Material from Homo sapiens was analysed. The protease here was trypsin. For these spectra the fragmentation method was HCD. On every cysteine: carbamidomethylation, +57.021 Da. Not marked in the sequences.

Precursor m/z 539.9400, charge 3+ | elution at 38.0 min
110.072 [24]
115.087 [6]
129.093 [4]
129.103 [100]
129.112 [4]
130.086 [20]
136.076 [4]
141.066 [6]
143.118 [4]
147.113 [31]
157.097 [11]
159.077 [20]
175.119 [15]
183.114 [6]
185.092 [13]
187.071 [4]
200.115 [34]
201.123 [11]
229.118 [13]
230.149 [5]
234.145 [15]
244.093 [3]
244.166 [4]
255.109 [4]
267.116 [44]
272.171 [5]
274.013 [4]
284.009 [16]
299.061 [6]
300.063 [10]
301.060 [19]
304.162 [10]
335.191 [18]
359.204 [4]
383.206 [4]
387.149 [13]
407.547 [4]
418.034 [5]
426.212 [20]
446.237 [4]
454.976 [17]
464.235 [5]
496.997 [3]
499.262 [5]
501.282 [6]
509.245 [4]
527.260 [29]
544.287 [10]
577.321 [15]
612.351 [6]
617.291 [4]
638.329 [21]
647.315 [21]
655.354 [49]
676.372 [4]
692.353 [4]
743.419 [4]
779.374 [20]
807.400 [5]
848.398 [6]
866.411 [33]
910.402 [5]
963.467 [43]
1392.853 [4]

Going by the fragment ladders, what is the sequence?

The precursor appears at m/z 539.9400 with charge 3+; its neutral mass is 1616.798 Da.

Starting from water plus a proton (19.018), the y series reads from the C-terminus:
y1 147.113: +128.095 = K
y2 234.145: +87.032 = S
y3 335.191: +101.046 = T
y4 464.235: +129.044 = E
y5 577.321: +113.086 = L/I
y6 692.353: +115.032 = D
y7 779.374: +87.021 = S
y8 866.411: +87.037 = S
y9 963.467: +97.056 = P
Remaining mass between the last y ion and MH+: 654.34 = an open gap

b series, reading in from the N-terminus, initial value a proton (1.007):
b? 200.115: +199.108 = a gap, perhaps A + Q
b? 426.212: +226.097 = a gap, perhaps E + P
b? 527.260: +101.048 = T
b? 655.354: +128.094 = K

That gives {199.108}{226.097}TKPSSDLETSK; these steps do not settle the rest. Each L may be isoleucine.

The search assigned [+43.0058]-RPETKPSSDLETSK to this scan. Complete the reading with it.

199.108 = [+43.0058]-R (calculated 199.107)
226.097 = PE (calculated 226.095)
Its calculated mass is 1616.801 Da, and the precursor gives 1616.798.

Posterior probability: 0.99
Ions assigned:
129.10,y1-H2O+
130.09,y1-NH3+
147.11,y1+
157.10,PS-CO internal
185.09,PS internal
200.12,b1+
201.12,DL-CO internal
229.12,DL internal
230.15,TK internal
234.15,y2+
335.19,y3+
387.15,PSSD internal
426.21,b3+
464.24,y4+
499.26,a4+
509.25,b4-H2O+
527.26,b4+
577.32,y5+
638.33,b5-NH3+
655.35,b5+
692.35,y6+
779.37,y7+
848.40,y8-H2O+
866.41,y8+
963.47,y9+